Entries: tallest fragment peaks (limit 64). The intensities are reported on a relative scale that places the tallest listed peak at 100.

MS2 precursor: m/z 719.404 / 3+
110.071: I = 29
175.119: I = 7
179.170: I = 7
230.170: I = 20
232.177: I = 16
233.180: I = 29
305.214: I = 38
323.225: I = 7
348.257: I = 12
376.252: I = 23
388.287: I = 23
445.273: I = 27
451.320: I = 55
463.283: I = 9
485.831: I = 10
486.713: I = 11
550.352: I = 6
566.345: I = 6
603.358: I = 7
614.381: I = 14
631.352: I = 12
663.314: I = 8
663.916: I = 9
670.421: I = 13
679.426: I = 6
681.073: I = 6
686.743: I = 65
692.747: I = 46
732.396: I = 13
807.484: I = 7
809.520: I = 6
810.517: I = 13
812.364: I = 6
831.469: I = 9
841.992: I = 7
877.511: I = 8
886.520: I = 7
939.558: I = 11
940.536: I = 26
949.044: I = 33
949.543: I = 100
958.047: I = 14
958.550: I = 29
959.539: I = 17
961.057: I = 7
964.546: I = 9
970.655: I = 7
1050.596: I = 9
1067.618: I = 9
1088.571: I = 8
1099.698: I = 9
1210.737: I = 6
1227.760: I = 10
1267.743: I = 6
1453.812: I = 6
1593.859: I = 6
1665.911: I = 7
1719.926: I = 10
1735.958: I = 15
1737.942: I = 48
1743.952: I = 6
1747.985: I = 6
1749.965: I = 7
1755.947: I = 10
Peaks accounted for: y1 +K[TMTpro] (451.320) | y3 +SK[TMTpro] (970.655) | y3(2+) (485.831) | y4 +E (1099.698) | y4(2+) (550.352) | y5 +Q (1227.760) | y5(2+) (614.381) | y6(2+) +V (663.916) | y8(2+) +WT (807.484) | b1 +[TMTpro]-A (376.252) | y5-NH3 (1210.737) | y9-H3PO4(2+) (841.992) | b2-H3PO4 (445.273) | b3-H3PO4 (631.352) | b4-H3PO4 (732.396) | b4-H2O (812.364) | b5-H3PO4 (831.469) | b7-H3PO4 (1088.571) | a1 (348.257) | precursor-H3PO4(3+) (686.743) | tag ion (305.214)
Shortlist:
1. [TMTpro]-AS[Phospho]WTVQESK[TMTpro]K[TMTpro]: 0.85
2. [TMTpro]-ASWT[Phospho]VQESK[TMTpro]K[TMTpro]: 0.15
The fragments leave the site open.
PTMs: a TMTpro tag on the N-terminus, phosphorylation on S2, a TMTpro tag on K9 and a TMTpro tag on K10; Formula: C75[13C]21H158N17[15N]6O29P; Calculated mass: 2155.1860 Da; Explained intensity: 34%; Cleavages seen: 7 of 9; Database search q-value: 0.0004; Precursor neutral mass: 2155.190 Da; Residues the ladder does not order: W3-T4, S8-K9

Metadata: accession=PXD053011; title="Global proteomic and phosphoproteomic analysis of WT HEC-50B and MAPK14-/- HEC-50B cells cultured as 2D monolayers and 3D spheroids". Species: Homo sapiens. Experimental condition: strain: HEC-50B; material: cells; time: 12 days culture; extract: phosphopeptides (Fe-NTA enrichment); mixed conditions: wild type and MAPK14 knockout, 2D monolayer and 3D spheroid; fraction: 2. Proteins were cut into peptides with trypsin. The peptide ions were fragmented by HCD; the mass spectrometer was Orbitrap Exploris 480.